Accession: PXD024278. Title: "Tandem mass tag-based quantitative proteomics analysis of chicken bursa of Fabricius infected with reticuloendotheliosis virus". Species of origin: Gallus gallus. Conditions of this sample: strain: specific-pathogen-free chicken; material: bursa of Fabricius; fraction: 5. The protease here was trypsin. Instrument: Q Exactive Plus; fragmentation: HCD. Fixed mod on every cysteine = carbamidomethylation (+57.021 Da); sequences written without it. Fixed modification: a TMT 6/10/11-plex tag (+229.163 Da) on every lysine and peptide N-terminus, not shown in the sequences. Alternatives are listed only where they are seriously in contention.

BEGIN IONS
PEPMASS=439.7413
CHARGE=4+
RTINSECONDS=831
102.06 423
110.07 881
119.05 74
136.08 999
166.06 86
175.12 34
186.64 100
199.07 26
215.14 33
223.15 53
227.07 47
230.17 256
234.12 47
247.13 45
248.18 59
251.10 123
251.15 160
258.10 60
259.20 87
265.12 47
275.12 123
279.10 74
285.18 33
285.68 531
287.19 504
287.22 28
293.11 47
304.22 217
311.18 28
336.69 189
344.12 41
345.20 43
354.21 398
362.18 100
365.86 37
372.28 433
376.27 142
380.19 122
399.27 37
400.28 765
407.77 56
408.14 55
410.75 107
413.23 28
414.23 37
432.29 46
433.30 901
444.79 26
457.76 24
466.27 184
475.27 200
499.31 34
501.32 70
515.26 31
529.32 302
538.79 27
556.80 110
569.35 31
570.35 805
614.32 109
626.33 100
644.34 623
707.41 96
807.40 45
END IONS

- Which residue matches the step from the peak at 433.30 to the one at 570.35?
  The gap amounts to 137.05; the matching residue is histidine (H) at residue mass 137.06.

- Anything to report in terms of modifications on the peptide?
  No, nothing to report.

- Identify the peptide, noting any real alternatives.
  - GIEDYEIHHGK, high

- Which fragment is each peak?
  imm E: 102.06
imm H: 110.07
imm Y: 136.08
int(IH-CO): 223.15
intact tag: 230.17
int(HH-CO): 247.13
int(DY-CO): 251.10
int(IH): 251.15
a1: 259.20
int(YE-CO): 265.12
int(HH): 275.12
int(DY): 279.10
y3(2+): 285.68
b1: 287.19
int(YE): 293.11
y4(2+): 354.21
int(EIH-H2O): 362.18
a2: 372.28
y1: 376.27
int(EIH): 380.19
b2: 400.28
int(EDY): 408.14
y5(2+): 410.75
y2: 433.30
y6-H2O(2+): 466.27
y6(2+): 475.27
a3: 501.32
b3: 529.32
y7(2+): 556.80
y3: 570.35
y8(2+): 614.32
b4-H2O: 626.33
b4: 644.34
y4: 707.41
b5: 807.40